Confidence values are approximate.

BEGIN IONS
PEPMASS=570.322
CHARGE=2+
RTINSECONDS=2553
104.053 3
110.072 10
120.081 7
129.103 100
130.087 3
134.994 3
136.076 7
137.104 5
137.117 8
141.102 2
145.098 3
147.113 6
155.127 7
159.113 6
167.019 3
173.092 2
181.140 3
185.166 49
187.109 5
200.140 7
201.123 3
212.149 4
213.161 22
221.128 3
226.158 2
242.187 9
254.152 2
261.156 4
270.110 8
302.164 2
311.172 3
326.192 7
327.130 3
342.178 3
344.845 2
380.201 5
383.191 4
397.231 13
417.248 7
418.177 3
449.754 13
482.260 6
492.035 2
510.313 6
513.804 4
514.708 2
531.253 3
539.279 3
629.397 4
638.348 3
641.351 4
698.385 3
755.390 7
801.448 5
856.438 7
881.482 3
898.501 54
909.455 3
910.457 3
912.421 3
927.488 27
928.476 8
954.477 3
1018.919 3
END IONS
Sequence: LVATNMIANGK(+8)
Certainty: very strong, 99%
Not ruled out: nothing close
Mods: a heavy SILAC label on K11 | Calculated mass: 1138.6260 Da | Share of listed intensity explained: 36% | Cleavages seen: 9 of 10 | Source protein: WD repeat-containing protein 11 (WDR11, Q9BZH6) | Residues whose order the peaks leave open: L1-V2
Annotation: 104.053 -> imm. M, 137.117 -> y1-H2O, 155.127 -> y1, 185.166 -> a2, 212.149 -> y2, 213.161 -> b2, 326.192 -> y3, 380.201 -> y4-NH3, 397.231 -> y4, 418.177 -> int(ATNM), 482.260 -> b5-NH3, 510.313 -> y5, 641.351 -> y6, 755.390 -> y7, 856.438 -> y8, 909.455 -> y9-H2O, 910.457 -> y9-NH3, 927.488 -> y9, 928.476 -> b9

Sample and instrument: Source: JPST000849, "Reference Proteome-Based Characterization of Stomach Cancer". Organism(s): Homo sapiens. Experimental condition: strain: SNU-16; material: cells; health: stomach cancer; fraction: fraction 6. Cleaved with trypsin. Peptides were fragmented with HCD and the spectra were recorded on Q Exactive.